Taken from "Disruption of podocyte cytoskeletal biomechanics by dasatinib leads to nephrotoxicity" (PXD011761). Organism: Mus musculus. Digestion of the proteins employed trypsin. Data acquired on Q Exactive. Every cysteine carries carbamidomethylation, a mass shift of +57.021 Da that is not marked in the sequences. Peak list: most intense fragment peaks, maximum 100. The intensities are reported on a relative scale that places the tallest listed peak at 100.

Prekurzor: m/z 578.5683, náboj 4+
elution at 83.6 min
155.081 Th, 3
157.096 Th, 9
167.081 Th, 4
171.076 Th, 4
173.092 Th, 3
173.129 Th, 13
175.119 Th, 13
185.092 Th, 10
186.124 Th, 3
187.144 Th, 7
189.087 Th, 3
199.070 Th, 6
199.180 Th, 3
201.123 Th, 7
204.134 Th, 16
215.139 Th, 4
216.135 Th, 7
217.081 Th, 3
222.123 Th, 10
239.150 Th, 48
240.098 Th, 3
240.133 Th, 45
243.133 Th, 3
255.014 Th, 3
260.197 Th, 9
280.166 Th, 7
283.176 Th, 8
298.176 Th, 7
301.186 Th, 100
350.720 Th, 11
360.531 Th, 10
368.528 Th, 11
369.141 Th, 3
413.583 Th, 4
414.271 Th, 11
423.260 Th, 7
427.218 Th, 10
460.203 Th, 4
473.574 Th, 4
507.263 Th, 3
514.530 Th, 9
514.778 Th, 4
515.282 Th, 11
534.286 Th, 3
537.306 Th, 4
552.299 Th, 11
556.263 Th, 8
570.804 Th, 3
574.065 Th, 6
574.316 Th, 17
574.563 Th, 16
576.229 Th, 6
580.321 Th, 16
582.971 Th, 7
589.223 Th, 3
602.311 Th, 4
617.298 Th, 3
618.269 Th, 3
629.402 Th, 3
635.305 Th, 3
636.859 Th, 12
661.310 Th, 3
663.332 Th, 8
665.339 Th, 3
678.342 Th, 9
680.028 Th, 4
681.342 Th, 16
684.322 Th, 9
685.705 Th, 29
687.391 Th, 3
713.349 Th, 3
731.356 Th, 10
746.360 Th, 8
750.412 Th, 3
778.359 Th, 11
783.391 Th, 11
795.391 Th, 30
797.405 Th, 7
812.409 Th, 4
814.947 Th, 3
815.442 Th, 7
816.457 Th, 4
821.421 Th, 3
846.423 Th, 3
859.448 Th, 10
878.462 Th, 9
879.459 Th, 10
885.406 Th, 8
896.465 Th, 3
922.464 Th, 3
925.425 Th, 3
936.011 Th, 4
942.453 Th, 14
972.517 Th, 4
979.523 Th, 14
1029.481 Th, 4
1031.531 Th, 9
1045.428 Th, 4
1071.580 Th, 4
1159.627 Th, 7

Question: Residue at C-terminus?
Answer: Lysine (K)

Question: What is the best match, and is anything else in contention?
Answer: QKPSLEEQVIKESDASKIPGK - 0.99

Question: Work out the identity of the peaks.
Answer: int(PG) 155.081, int(PS-CO) 157.096, int(PS-H2O) 167.081, int(SL-CO) 173.129, int(PS) 185.092, y2-H2O 186.124, int(ES-CO) 189.087, int(ES-H2O) 199.070, int(SL) 201.123, y2 204.134, int(LE-CO) 215.139, int(SK) 216.135, int(ES) 217.081, b2-H2O 239.150, b2-NH3 240.133, int(LE) 243.133, int(PSL-H2O) 280.166, y3-H2O 283.176, int(PSL) 298.176, y3 301.186, y7(2+) 350.720, y4 414.271, int(PSLE) 427.218, int(KESD) 460.203, y10-H2O(2+) 507.263, y19(4+) 514.530, y19(4+) 13C 514.778, b5-NH3 537.306, int(PSLEE) 556.263, p-H2O(4+) 574.065, p-NH3(4+) 574.316, p-NH3(4+) 13C 574.563, y11(2+) 580.321, y6 629.402, y12(2+) 636.859, int(PSLEEQ) 684.322, y19(3+) 685.705, y14(2+) 750.412, b7-NH3 795.391, b14-H2O(2+) 797.405, b7 812.409, y15(2+) 814.947, y16(2+) 879.459, b8-H2O 922.464, y17(2+) 936.011, y18(2+) 979.523, y10 1031.531, y11 1159.627